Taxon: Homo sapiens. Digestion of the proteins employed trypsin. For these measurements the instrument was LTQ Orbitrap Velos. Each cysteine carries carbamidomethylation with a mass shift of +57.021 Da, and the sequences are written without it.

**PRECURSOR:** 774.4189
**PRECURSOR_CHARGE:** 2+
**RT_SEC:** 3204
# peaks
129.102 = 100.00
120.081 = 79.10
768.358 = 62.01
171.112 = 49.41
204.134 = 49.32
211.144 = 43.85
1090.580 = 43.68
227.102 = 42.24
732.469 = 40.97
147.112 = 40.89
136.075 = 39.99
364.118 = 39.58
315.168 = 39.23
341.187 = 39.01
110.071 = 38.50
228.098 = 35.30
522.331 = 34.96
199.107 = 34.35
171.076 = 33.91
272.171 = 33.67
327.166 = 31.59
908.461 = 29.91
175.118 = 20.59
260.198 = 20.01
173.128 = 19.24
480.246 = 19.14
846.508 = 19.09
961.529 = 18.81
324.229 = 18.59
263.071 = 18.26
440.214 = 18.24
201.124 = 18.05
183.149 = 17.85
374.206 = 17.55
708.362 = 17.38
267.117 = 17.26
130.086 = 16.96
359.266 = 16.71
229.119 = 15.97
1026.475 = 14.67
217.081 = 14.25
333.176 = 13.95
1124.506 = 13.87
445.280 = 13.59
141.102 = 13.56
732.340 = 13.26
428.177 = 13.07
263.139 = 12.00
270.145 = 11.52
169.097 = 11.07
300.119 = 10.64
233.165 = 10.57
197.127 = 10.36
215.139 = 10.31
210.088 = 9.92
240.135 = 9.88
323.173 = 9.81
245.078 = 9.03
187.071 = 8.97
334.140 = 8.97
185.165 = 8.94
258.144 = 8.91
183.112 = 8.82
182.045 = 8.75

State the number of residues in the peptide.
Length: 14 residues.

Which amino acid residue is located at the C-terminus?
It is lysine (K).

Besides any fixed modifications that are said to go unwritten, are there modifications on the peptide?
No modification to report.

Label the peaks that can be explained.
147.11 y1
260.20 y2
359.27 y3
522.33 y4
732.47 y6
846.51 y7
961.53 y8
1090.58 y9
171.11 b2
258.14 b3
129.10 y1-H2O
130.09 y1-NH3
240.14 b3-H2O
341.19 b4-H2O
374.21 internal PLY
440.21 internal DNPL
136.08 Imm-Y

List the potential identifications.
1. IGSTVEDNPLYVLK: 99%

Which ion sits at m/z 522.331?
The ion y4 gives the peak at m/z 522.331; it corresponds to the last 4 residues (YVLK), charge 1+.

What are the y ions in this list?
y1, y2, y3, y4, y6, y7, y8 and y9.

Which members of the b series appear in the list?
b2 and b3.